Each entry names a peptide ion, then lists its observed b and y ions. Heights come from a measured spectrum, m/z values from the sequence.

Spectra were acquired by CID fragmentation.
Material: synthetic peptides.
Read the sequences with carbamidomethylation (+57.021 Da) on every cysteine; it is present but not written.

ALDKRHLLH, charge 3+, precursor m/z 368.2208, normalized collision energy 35
156.077 56 y1+
185.128 21 b2+
260.156 5 y4++
269.161 7 y2+
292.679 7 b5++
300.155 23 b3+
338.206 9 y5++
382.245 8 y3+
402.254 82 y6++
417.751 8 b7++
428.250 1 b4+
459.767 100 y7++
474.293 51 b8++
516.309 30 y8++
519.304 4 y4+
675.405 1 y5+

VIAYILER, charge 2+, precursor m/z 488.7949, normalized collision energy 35
175.119 5 y1+
213.160 32 b2+
284.197 10 b3+
304.162 8 y2+
382.719 2 y6++
417.246 13 y3+
439.261 2 y7++
447.260 9 b4+
530.330 15 y4+
560.344 8 b5+
673.428 6 b6+
693.393 20 y5+
764.430 100 y6+
802.471 2 b7+
877.514 2 y7+

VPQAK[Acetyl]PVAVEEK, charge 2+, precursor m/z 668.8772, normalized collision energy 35
276.155 3 y2+
325.187 2 b3+
396.224 3 b4+
405.198 4 y3+
466.782 8 b9++
471.269 1 y8++
504.266 4 y4+
566.330 21 b5+
570.817 8 y10++
575.304 6 y5+
619.343 100 y11++
762.451 2 b7+
771.425 57 y7+
833.488 4 b8+
932.556 5 b9+
941.530 12 y8+
1012.567 21 y9+
1061.599 7 b10+
1140.626 8 y10+
1190.642 3 b11+

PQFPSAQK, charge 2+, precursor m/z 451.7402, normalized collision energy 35
147.113 3 y1+
226.119 56 b2+
265.650 2 y5++
275.171 2 y2+
346.208 2 y3+
373.187 29 b3+
403.214 3 y7++
433.241 6 y4+
530.293 54 y5+
557.272 1 b5+
628.309 3 b6+
677.362 100 y6+
756.367 6 b7+
805.420 9 y7+